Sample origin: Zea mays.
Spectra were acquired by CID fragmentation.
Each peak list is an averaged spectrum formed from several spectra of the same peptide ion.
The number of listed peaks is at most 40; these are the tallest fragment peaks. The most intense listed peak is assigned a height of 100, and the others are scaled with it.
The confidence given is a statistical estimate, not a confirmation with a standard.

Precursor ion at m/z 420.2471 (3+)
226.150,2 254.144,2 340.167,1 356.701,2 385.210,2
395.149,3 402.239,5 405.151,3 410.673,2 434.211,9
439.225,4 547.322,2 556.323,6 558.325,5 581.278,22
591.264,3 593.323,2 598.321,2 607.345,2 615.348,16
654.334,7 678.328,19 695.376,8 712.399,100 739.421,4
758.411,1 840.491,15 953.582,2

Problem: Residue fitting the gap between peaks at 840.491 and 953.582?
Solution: Gap 113.091: leucine or isoleucine (L/I), residue mass 113.084.

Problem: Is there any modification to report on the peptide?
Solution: No reportable modification.

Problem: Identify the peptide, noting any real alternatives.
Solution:
- FGTIKPGGVQVR | 99%

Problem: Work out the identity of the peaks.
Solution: 712.399 = y7, 615.348 = y6, 840.491 = y8, 695.376 = y7-NH3, 556.323 = y11++, 558.325 = y5, 402.239 = y3, 439.225 = int PGGVQ, 226.150 = int KP, 547.322 = b5, 385.210 = y3-NH3, 598.321 = y6-NH3, 953.582 = y9, 356.701 = y7++, 758.411 = b8

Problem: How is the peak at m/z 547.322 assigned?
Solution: Identity of m/z 547.322: b5 - the first 5 residues (FGTIK), charge 1+.